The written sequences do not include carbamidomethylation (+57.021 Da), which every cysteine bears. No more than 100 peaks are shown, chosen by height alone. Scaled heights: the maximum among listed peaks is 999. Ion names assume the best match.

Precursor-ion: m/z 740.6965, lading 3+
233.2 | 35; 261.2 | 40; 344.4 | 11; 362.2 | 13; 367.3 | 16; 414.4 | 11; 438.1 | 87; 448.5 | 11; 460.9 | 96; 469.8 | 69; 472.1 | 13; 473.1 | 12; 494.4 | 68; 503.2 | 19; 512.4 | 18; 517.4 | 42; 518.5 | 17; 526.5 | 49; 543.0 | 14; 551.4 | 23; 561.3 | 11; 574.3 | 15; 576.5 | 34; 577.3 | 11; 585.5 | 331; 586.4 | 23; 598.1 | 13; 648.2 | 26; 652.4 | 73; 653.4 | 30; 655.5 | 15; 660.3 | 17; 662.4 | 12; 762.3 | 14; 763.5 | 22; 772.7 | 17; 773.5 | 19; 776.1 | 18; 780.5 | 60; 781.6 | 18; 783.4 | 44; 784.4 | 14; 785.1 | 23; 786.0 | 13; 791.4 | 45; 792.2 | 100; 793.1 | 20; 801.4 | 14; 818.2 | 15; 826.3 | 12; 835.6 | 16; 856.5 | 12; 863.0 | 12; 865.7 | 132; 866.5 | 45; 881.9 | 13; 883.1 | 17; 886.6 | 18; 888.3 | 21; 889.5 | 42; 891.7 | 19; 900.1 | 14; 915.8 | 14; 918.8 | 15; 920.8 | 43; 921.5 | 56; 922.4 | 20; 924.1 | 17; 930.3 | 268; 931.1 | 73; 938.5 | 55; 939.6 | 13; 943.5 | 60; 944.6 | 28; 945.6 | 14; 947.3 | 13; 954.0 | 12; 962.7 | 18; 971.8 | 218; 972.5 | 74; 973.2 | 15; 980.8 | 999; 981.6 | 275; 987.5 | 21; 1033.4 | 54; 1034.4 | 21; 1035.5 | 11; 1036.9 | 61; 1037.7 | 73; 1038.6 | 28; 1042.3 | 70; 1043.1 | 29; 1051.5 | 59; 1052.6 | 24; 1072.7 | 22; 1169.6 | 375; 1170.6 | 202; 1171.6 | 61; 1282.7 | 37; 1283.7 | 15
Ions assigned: y(4) at 438.1, y(5) +L at 551.4, y(6) +T at 652.4, y(7) +Q at 780.5, y(8) +Y at 943.5, y(9) +E at 1072.7, y(10) +P at 1169.6, y(10) 2+ at 585.5, y(11) +L at 1282.7, y(13) 2+ +YH at 792.2, y(14) 2+ +F at 865.7, y(15) 2+ +E at 930.3, y(16) 2+ +T at 980.8, b(2) +M[Oxidation]L at 261.2, b(7) at 938.5, b(7) 2+ at 469.8, b(8) +L at 1051.5, b(8) 2+ at 526.5, b(12) 2+ at 785.1, y(7)-NH3 at 763.5, b(7)-H2O 2+ at 460.9, b(8)-H2O at 1033.4, a(2) at 233.2, y(16)-H2O 2+ or y(16)-NH3 2+ at 971.8, y(6) isotope at 653.4, y(7) isotope at 781.6, b(7) isotope at 939.6, y(8) isotope at 944.6, b(8)-H2O isotope at 1034.4, b(8) isotope at 1052.6, y(10) isotope at 1170.6, y(11) isotope at 1283.7
Plausible peptides:
1) M[Oxidation]LTEFYHLPEYQTLAGYK - very high
Mods: oxidation on M1
Chemical formula: C104H150N22O30S
Calculated mass: 2219.0609 Da
Error: +3.1 ppm
Matched intensity: 65%
Bond coverage: 12 of 17
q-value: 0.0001
Protein's organism: Bdellovibrio bacteriovorus

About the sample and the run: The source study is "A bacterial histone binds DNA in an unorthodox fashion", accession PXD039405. Experimental condition: organism: Bdellovibrio bacteriovorus; material: cells; extract: sucrose gradient top fraction (soluble cytosolic proteins); method: LTQ Orbitrap Velos, CID, 120 min stepped gradient. Digestion: trypsin. Peptides were fragmented with CID. Fragment tolerance: 0.5 m/z.